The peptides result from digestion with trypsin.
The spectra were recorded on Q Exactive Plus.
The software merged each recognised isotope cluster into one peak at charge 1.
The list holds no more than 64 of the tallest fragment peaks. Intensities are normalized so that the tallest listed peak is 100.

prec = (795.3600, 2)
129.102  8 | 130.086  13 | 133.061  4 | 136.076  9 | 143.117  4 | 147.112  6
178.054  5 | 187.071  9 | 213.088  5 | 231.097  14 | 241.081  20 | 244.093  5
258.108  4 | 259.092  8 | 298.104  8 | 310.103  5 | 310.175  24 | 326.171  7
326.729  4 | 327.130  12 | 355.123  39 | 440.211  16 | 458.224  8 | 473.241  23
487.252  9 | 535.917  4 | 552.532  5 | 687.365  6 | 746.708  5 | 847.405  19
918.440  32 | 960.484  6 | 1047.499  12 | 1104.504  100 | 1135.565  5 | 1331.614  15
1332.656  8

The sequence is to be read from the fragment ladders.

Precursor at m/z 795.3600 and 2+, hence neutral mass 1588.705 Da.

y-ion ladder, read starting at the C-terminus, from H2O plus a proton (19.018):
y1 147.112: +128.094 = K
y2 310.175: +163.063 = Y
y3 473.241: +163.066 = Y
y5 687.365: +214.124 = perhaps L/I + T (order unknown)
y6 847.405: +160.040 = C(+57.02)
y7 918.440: +71.035 = A
y8 1047.499: +129.059 = E
y9 1104.504: +57.005 = G
y ion 1331.614: +227.110 = perhaps L/I + N, or Q + V (order unknown)
Between the last y ion and the whole peptide (MH+): 258.10 = a mass that would fit E + E

Putting the steps together: [258.10][227.110]GEAC[Carbamidomethyl][214.124]YYK. This is not a full sequence.

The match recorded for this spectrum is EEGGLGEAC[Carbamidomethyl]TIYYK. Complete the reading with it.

- EE: calculated 258.085, observed 258.10
- GGL: calculated 227.127, observed 227.110
- TI: calculated 214.132, observed 214.124
Total: 1588.708 Da calculated, 1588.705 Da from the precursor.

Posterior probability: 99%
Explained peaks:
147.11 y1
310.18 y2
473.24 y3
687.37 y5
847.41 y6
918.44 y7
1047.50 y8
1104.50 y9
1331.61 y12
259.09 b2
129.10 y1-H2O
130.09 y1-NH3
241.08 b2-H2O
298.10 b3-H2O
355.12 b4-H2O
231.10 a2
187.07 int. EG
244.09 int. EGG
258.11 int. GEA
136.08 immonium Y